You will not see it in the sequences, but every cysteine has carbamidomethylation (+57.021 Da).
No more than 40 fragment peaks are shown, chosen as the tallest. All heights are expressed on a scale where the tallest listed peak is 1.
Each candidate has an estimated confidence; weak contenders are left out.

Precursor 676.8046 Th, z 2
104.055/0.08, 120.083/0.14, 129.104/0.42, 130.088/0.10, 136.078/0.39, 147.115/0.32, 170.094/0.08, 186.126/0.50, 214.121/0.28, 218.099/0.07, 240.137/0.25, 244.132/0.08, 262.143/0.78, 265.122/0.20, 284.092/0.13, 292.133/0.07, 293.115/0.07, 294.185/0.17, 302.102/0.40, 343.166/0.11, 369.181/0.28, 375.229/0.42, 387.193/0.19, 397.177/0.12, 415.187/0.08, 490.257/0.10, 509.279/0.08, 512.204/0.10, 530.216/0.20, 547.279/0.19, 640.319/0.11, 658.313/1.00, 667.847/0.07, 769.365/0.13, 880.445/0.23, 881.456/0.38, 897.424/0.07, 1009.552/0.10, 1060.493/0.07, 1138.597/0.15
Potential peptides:
#1 EYYQEMSQFK: confident
Mods: none
Formula: C61H85N13O20S
Explained intensity: 27%
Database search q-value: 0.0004
Taxon: Carnobacterium maltaromaticum
Measured neutral mass: 1351.595 Da
Stretches of unproven order: E1-Y2, S7-Q8
Annotated peaks:
y1-H2O+	129.104
Imm-Y	136.078
y1+	147.115
a2+	265.122
y2+	294.185
Imm-F	120.083
y6+	769.365
y5+	640.319
y1-NH3+	130.088
y4+	509.279
Imm-M	104.055
b2+	293.115
y8+	1060.493
y7+	897.424

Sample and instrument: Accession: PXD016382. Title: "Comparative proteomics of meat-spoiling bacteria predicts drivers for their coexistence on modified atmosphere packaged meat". Experimental condition: material: bacterial cells; medium: meat simulation medium; time: exponential growth phase. Cleaved with trypsin. Instrument: Q Exactive HF-X (fragmentation by HCD).